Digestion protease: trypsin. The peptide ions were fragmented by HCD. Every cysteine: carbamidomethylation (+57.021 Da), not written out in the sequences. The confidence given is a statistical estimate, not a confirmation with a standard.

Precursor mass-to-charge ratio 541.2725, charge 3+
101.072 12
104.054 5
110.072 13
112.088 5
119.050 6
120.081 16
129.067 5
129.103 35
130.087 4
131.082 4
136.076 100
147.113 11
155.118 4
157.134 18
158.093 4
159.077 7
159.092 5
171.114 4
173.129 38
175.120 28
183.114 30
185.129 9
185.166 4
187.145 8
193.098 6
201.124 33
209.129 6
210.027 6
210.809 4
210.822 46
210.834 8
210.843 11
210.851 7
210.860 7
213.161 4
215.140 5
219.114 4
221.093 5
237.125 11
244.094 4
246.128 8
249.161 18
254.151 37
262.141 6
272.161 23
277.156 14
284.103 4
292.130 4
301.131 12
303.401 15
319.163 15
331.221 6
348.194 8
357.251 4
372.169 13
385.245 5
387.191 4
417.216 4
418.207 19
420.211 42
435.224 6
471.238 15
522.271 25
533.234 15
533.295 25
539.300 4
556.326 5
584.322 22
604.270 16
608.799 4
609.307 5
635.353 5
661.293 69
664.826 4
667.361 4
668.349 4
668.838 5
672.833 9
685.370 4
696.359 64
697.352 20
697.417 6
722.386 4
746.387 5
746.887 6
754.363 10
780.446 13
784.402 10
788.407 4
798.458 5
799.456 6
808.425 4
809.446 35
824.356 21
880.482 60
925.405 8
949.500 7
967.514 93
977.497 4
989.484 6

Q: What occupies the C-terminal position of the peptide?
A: R (arginine).

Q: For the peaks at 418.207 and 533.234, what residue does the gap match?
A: A residue mass of 115.027, that of aspartate (D), matches the observed gap of 115.027.

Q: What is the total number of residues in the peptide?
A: Residue count: 14.

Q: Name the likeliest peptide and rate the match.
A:
1. YHAVLLTYGADQDR: confident, 99%

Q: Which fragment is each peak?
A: {"immonium Q": 101.072, "immonium H": 110.072, "immonium R-17": 112.088, "immonium Y": 136.076, "y1-17": 158.093, "y1": 175.120, "GAD internal": 244.094, "YGA internal": 292.130, "b2": 301.131, "b3": 372.169, "y3": 418.207, "LTYG internal": 435.224, "b4": 471.238, "y4": 533.234, "a5": 556.326, "b5": 584.322, "y5": 604.270, "y6": 661.293, "b7-18": 780.446, "b7": 798.458, "y7": 824.356, "y8": 925.405}

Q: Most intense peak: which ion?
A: The peak at m/z 136.076 is immonium Y: the immonium ion of tyrosine.

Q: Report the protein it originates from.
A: NADPH:adrenodoxin oxidoreductase, mitochondrial (dare, Q9V3T9), residues 118 to 131.

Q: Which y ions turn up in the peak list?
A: y1, y3, y4, y5, y6, y7 and y8.

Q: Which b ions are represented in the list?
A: b2, b3, b4, b5 and b7.